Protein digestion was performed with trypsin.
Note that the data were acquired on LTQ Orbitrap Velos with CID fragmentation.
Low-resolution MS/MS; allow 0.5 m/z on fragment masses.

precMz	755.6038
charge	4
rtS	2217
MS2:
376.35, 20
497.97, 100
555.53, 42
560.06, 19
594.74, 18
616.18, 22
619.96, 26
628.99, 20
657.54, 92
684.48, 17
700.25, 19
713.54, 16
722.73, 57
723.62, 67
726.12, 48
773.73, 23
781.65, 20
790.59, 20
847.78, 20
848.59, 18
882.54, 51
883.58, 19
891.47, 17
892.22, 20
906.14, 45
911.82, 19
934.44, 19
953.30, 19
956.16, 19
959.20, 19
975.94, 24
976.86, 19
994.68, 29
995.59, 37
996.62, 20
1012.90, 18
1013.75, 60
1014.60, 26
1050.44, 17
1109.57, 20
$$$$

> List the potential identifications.
(itraq8)-AGC(cam)EC(cam)LNESDEHGFDNC(cam)LRK(itraq8)
Chance of being right: 0.99
Lower-ranked matches: n/a

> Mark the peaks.
497.97 y5 2+ | 657.54 y8 2+ | 1013.75 b15 2+ | 882.54 b13 2+ or b5 | 726.12 y9 2+ | 555.53 y6 2+ or b7 2+ | 995.59 b6 | 994.68 y5 | 781.65 y10-H2O 2+ | 376.35 b1 | 628.99 y7 2+ | 790.59 y10 2+ | 996.62 b6 isotope | 1109.57 b7 | 956.16 y13 2+ or b14 2+ | 594.74 y12 3+ | 891.47 y12 2+ | 713.54 y15 3+